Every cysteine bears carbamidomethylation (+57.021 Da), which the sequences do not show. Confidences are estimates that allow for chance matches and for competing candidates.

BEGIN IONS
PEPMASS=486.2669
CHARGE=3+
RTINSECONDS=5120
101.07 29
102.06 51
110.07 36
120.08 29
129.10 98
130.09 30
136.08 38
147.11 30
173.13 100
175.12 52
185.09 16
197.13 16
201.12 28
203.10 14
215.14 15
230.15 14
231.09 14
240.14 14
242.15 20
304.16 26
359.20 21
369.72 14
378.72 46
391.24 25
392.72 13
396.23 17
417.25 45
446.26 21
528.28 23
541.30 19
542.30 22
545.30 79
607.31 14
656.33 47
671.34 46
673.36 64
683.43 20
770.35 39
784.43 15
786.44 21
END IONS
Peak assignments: {"175.12": "y1", "304.16": "y2", "417.25": "y3", "545.30": "y4", "673.36": "y5", "786.44": "y6", "542.30": "b4", "671.34": "b5", "784.43": "b6", "392.72": "b6^2+", "528.28": "y4-17", "656.33": "y5-17", "396.23": "b3-17", "101.07": "imm. Q", "102.06": "imm. E"}
Best match: RKQEELQQLER
Conf.: confident
Modifications: none; Elemental formula: C60H105N21O21; Monoisotopic mass: 1455.7794 Da; Mass error: -0.4 ppm; Bonds covered: 7 of 10; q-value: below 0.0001

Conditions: Species in the dataset: Macaca mulatta and Rattus norvegicus. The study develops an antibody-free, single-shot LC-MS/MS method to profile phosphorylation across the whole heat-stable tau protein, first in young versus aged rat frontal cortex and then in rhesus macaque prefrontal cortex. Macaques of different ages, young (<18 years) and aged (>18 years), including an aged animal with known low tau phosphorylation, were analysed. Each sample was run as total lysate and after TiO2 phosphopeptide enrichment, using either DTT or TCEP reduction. Proteins were cut into peptides with trypsin. Instrument for these spectra: Q Exactive.